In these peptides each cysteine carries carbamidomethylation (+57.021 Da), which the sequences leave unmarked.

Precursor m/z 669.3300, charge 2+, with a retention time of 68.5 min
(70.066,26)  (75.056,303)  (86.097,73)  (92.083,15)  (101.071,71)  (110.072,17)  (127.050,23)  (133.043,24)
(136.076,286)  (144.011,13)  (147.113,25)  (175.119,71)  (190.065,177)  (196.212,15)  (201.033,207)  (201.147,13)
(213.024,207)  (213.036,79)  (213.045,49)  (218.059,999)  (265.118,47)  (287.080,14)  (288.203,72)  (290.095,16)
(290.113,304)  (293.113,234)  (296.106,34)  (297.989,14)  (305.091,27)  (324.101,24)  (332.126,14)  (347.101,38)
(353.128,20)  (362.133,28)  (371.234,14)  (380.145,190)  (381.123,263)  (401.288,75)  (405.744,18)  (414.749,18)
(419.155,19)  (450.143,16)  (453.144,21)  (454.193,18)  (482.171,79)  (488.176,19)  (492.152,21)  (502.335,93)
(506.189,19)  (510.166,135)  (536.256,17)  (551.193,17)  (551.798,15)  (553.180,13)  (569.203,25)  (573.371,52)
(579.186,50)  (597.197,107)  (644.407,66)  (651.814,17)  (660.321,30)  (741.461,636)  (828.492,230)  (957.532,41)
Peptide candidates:
#1 GCYESPAATILR, probability 99%
Monoisotopic mass: 1336.6445 Da | Backbone bonds with an ion: 10 of 11 | Source protein: Argininosuccinate synthase (CNAG_00930, J9VRF4) | Residues: 284-295 | Precursor neutral mass: 1336.645 Da | Order not fixed by the main ion series: G1-C2
Peak labels: 70.066 is imm P, 86.097 is imm L/I, 133.043 is imm C(cam), 136.076 is imm Y, 175.119 is y1, 190.065 is a2, 218.059 is b2, 265.118 is internal YE-CO, 288.203 is y2, 293.113 is internal YE, 296.106 is internal CY-CO, 324.101 is internal CY, 353.128 is a3, 362.133 is internal YES-H2O, 371.234 is y7^2, 380.145 is internal YES, 381.123 is b3, 401.288 is y3, 405.744 is y8-H2O^2, 414.749 is y8^2, 453.144 is internal CYE, 482.171 is a4, 492.152 is b4-H2O, 502.335 is y4, 510.166 is b4, 551.798 is y10-H2O^2, 569.203 is a5, 573.371 is y5, 579.186 is b5-H2O, 597.197 is b5, 644.407 is y6, 660.321 is p-H2O^2, 741.461 is y7, 828.492 is y8, 957.532 is y9

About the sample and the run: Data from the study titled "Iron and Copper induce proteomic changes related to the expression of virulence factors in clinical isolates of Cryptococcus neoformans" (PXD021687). The biological material was derived from Cryptococcus neoformans VNI. Conditions of this sample: strain: clinical isolate 2807 (VNI); material: cytoplasmic protein extract of yeast cells; medium: minimal medium. The proteins were cleaved with trypsin. Measured on Q Exactive HF.